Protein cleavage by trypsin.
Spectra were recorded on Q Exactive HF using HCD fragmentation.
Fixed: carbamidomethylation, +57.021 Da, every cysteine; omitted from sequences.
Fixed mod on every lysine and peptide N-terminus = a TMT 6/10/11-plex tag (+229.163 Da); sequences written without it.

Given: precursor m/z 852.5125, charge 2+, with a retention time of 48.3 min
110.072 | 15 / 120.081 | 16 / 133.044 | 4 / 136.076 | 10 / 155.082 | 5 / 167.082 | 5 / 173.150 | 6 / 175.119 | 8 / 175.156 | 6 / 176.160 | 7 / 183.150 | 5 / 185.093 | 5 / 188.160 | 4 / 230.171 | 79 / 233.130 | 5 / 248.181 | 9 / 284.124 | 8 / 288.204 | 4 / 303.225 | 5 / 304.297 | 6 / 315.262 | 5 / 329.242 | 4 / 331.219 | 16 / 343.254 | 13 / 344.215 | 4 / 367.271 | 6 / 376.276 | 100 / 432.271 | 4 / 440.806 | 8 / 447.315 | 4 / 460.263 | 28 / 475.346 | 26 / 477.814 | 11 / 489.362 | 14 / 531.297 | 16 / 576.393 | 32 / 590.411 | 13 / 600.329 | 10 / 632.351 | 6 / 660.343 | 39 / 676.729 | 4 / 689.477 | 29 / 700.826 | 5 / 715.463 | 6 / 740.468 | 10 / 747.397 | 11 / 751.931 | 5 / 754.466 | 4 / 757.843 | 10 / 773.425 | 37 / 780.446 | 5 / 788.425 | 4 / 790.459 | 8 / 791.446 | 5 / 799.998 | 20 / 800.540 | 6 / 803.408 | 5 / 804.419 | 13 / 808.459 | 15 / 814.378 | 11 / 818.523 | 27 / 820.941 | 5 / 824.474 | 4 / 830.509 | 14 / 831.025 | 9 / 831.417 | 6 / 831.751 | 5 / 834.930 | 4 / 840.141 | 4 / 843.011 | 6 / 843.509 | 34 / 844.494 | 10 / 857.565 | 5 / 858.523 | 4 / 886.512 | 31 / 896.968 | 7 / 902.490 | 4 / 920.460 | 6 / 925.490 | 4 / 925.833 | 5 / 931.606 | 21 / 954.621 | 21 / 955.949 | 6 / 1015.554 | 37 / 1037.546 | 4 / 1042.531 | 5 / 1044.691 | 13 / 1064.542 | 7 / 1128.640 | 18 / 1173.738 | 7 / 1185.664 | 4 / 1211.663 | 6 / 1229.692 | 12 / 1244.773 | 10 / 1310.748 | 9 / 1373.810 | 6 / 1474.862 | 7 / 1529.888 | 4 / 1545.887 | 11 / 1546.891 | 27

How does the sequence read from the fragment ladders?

The neutral mass calculated from the precursor m/z 852.5125 and charge 2+ is 1703.010 Da.

Reading from the C-terminal end, the y series starts at water plus a proton (19.018):
y1 376.276: +357.258 = K(+229.16)
y2 475.346: +99.070 = V
y3 576.393: +101.047 = T
y4 689.477: +113.084 = L/I
y5 818.523: +129.046 = E
y6 931.606: +113.083 = L/I
y7 1044.691: +113.085 = L/I
y8 1173.738: +129.047 = E
y9 1244.773: +71.035 = A
y10 1373.810: +129.037 = E
Last y ion to MH+: 330.21 = T with the terminal +229.16

Stepping through the b ions from the N-terminus, beginning from a proton (1.007):
b1 331.219: +330.212 = T with the terminal +229.16
b2 460.263: +129.044 = E
b3 531.297: +71.034 = A
b4 660.343: +129.046 = E
b5 773.425: +113.082 = L/I
b6 886.512: +113.087 = L/I
b7 1015.554: +129.042 = E
b8 1128.640: +113.086 = L/I
b9 1229.692: +101.052 = T
Step from the last b ion to MH+ less water: 456.32 = a gap, perhaps K(+229.16) + V

The peptide comes out as TEAELLELTVK, calculated mass 1703.012 Da. The mass differences alone cannot distinguish L from I.

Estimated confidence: high
Peak assignments:
376.276: y1
475.346: y2
576.393: y3
689.477: y4
818.523: y5
931.606: y6
1044.691: y7
1173.738: y8
1244.773: y9
1373.810: y10
331.219: b1
460.263: b2
531.297: b3
660.343: b4
773.425: b5
886.512: b6
1015.554: b7
1128.640: b8
1229.692: b9
1310.748: b10-H2O
303.225: a1
432.271: a2
632.351: a4
843.509: precursor-H2O++
230.171: whole tag